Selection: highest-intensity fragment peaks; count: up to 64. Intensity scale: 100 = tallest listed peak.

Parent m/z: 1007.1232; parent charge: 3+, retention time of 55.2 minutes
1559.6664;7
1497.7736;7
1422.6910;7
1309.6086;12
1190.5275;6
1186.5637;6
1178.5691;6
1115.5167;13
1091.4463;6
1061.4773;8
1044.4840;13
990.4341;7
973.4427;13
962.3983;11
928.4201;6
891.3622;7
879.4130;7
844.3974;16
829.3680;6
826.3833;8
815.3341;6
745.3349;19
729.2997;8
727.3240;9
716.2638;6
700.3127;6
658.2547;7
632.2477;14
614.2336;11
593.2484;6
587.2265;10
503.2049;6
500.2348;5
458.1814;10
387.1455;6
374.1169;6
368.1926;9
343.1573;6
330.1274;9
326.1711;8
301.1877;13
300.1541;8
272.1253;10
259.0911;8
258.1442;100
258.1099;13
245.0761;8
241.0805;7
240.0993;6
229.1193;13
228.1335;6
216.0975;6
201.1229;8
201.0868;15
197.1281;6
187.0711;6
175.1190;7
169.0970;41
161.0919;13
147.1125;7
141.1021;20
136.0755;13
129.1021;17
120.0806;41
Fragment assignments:
m/z 161.09: y2
m/z 258.14: y3
m/z 187.07: b2
m/z 503.20: b5
m/z 632.25: b6
m/z 745.33: b7
m/z 844.40: b8
m/z 973.44: b9
m/z 1044.48: b10
m/z 1115.52: b11
m/z 1186.56: b12
m/z 1559.67: b15
m/z 368.19: y4-H2O
m/z 614.23: b6-H2O
m/z 727.32: b7-H2O
m/z 826.38: b8-H2O
m/z 141.10: int(PA-CO)
m/z 169.10: int(PA)
m/z 201.09: int(EA)
m/z 201.12: int(VE-CO)
m/z 216.10: int(SQ)
m/z 229.12: int(VE)
m/z 240.10: int(EQ-H2O)
m/z 241.08: int(EE-H2O)
m/z 245.08: int(DE)
m/z 258.11: int(EQ)
m/z 259.09: int(EE)
m/z 272.13: int(EAA)
m/z 300.15: int(VEA)
m/z 330.13: int(EAE)
m/z 343.16: int(EAAA)
m/z 374.12: int(DEE)
m/z 120.08: F immonium
Leading candidate: ADSQTEIVEAAADEEFVEVAAEAEEQPAA (probable, 90%)
Modifications: none | Chemical formula: C127H195N31O54 | Matched intensity: 67% | Bond coverage: 12 of 28 | Precursor neutral mass: 3018.348 Da | Order not fixed by the main ion series: A1-D2, S3-T5, D13-E15, F16-Q26

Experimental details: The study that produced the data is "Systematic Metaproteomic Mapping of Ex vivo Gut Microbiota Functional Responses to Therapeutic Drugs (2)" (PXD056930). The study tests how 312 therapeutic compounds affect the metaproteomes of six ex vivo cultured human gut microbiota, looking at functional redundancy and antimicrobial resistance proteins. This deposit holds two label-free runs from the drug-screen plates. The peptides come from proteins digested with trypsin. Spectra were acquired by HCD fragmentation; the instrument was Orbitrap Exploris 480.